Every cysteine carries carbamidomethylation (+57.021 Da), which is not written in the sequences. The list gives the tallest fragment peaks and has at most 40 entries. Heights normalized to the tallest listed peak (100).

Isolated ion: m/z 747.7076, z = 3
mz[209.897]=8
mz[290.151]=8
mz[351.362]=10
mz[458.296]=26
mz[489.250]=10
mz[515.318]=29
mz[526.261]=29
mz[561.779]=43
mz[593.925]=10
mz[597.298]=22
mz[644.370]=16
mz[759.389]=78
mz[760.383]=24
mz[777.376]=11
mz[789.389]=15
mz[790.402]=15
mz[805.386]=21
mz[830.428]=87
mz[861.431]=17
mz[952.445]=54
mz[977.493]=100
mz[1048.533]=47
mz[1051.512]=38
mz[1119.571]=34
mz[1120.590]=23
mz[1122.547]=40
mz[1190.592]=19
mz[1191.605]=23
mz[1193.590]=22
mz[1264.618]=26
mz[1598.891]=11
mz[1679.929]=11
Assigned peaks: y4 at 458.30, y5 at 515.32, y6 at 644.37, y7 at 759.39, y8 at 830.43, y9 at 977.49, y9 2+ at 489.25, y10 at 1048.53, y11 at 1119.57, y12 at 1190.59, b8 at 805.39, b9 at 952.45, b10 at 1051.51, b11 at 1122.55, b12 at 1193.59, b13 at 1264.62, a8 at 777.38, AAF internal at 290.15, y12 iso1 at 1191.61
ID: YGLGADEVFVAAAFADEGPTIK
How sure: very high
Modified residues: none; Error: +0.4 ppm; Bond coverage: 11 of 21; Protein's organism: Ferrimicrobium acidiphilum; Observed mass: 2240.101 Da

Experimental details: The biological material was derived from Ferrimicrobium acidiphilum DSM 19497. Experimental condition: strain: DSM 19497; material: cells. The digestion used trypsin. Precursors were fragmented using HCD; instrument: Orbitrap Fusion.